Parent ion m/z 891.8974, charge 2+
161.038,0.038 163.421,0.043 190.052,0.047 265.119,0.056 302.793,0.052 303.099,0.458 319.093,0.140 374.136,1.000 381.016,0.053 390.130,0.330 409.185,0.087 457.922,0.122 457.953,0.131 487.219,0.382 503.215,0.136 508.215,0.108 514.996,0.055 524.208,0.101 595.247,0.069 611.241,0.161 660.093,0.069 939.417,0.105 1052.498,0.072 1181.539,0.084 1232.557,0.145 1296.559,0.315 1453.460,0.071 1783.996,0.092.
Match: [Acetyl]-MEAIDELSQLSDSM[Oxidation]R
Confidence: 99%
Molecular formula: C71H119N19O30S2; Theoretical neutral mass: 1781.7812 Da; Precursor mass error: -0.5 ppm; Explained intensity: 61%; Bond coverage: 9 of 14; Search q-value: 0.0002; Precursor neutral mass: 1781.780 Da; Stretches of unproven order: M1-E2, S8-L10, S13-R15
Marked peaks: {"b2+": 303.099, "b3+": 374.136, "y3+": 409.185, "b4+": 487.219, "y4+": 524.208, "y5+": 611.241, "y8+": 939.417, "y9+": 1052.498, "y10+": 1181.539, "y11+": 1296.559}

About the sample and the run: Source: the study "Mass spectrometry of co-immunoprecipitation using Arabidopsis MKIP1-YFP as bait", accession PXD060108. The sample analysed here came from Arabidopsis thaliana. Soluble leaf proteins immunoprecipitated with anti-YFP µMACS beads; TCA precipitation, microwave trypsin digestion, optional Phoenix cleanup; nanoAcquity C18 90-min gradient, Q Exactive DDA top12 HCD; MaxQuant. Protease: trypsin. Measured on Q Exactive. Processing: isotope clusters collapsed and converted to charge 1; other peaks left as measured.